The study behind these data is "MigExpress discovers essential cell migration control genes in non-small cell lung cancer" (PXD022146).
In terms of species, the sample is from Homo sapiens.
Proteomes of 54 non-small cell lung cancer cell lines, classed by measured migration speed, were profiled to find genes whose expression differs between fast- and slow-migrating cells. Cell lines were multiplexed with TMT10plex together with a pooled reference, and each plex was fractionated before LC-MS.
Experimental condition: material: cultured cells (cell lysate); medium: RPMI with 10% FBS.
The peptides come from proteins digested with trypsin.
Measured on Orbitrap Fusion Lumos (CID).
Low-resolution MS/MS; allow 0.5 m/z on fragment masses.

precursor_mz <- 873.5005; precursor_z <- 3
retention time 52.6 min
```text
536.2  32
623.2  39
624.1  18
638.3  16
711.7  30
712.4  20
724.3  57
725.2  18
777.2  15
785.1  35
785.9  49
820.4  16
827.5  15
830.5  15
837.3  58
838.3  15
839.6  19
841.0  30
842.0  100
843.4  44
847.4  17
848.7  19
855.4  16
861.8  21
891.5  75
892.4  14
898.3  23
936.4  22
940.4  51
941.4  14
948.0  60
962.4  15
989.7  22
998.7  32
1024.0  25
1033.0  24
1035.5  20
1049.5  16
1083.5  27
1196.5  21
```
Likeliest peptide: [TMT6plex]-NQEILIPTHFFIVLTSC[Carbamidomethyl]K[TMT6plex] 99%
Mods: a TMT 6/10/11-plex tag on the N-terminus, carbamidomethylation on C17 and a TMT 6/10/11-plex tag on K18 | Precursor error: +3.4 ppm | Share of listed intensity explained: 65% | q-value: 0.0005 | Species: Homo sapiens | Measured neutral mass: 2617.480 Da
Marked peaks: y2 = 536.2, y3 = 623.2, y3 13C = 624.1, b9^2+ = 638.3, b10^2+ = 711.7, y4 = 724.3, y4 13C = 725.2, b11^2+ = 785.9, b5 = 827.5, y5 = 837.3, y5 13C = 838.3, b12^2+ = 842.0, b13^2+ = 891.5, y6 = 936.4, b6 = 940.4, b6 13C = 941.4, b14^2+ = 948.0, b15^2+ = 998.7, b16-H2O^2+ = 1033.0, y7 = 1049.5, y8 = 1196.5